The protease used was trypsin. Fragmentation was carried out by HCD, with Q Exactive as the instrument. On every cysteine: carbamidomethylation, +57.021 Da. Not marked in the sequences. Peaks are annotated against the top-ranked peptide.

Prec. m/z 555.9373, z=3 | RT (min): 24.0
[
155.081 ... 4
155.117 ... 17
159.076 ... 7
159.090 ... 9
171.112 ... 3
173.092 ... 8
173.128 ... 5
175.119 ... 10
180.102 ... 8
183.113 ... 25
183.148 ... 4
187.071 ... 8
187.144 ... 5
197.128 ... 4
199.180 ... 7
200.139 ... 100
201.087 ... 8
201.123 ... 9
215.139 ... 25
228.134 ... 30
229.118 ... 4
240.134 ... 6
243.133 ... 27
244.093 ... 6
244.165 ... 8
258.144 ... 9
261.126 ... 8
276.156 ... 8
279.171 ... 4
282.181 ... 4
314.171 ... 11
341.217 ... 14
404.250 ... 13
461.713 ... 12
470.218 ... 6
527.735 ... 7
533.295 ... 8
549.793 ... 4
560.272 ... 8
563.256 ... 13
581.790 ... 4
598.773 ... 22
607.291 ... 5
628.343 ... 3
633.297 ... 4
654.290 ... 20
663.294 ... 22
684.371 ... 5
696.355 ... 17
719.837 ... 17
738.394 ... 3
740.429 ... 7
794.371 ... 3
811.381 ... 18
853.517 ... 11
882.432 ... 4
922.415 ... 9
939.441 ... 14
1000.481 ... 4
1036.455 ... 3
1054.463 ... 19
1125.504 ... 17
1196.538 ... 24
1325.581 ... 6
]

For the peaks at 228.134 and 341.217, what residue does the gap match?
gap=113.083; residue=leucine or isoleucine (L/I); residue mass=113.084

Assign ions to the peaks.
276.16 y2 +EK, 404.25 y3 +K, 533.30 y4 +E, 696.36 y5 +Y, 811.38 y6 +D, 939.44 y7 +Q, 470.22 y7^2+, 1054.46 y8 +D, 527.74 y8^2+, 1125.50 y9 +A, 563.26 y9^2+, 1196.54 y10 +A, 598.77 y10^2+, 1325.58 y11 +E, 663.29 y11^2+, 719.84 y12^2+ +I, 228.13 b2 +NL, 341.22 b3 +I, 258.14 y2-18, 922.42 y7-17, 461.71 y7-17^2+, 1036.46 y8-18, 654.29 y11-18^2+, 200.14 a2, 159.08 int. AD-28, 173.09 int. EA-28, 187.07 int. AD, 201.09 int. EA, 215.14 int. IE-28, 243.13 int. IE, 244.09 int. DQ, 314.17 int. IEA

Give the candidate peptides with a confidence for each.
NLIEAADQDYEKEK
Confidence in the match: 0.99

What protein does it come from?
Chaperonin 60 subunit beta 2, chloroplastic (LOC104237729, A0A1U7XDU4, Nicotiana sylvestris), residues 404 to 417; the same sequence is also encoded elsewhere (other genes: 2).

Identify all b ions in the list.
b2 and b3.

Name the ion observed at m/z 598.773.
It is y10^2+ at m/z 598.773: the last 10 residues (AADQDYEKEK), charge 2+.

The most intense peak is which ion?
The signal at m/z 200.139 corresponds to a2, namely the first 2 residues (NL), charge 1+, minus CO.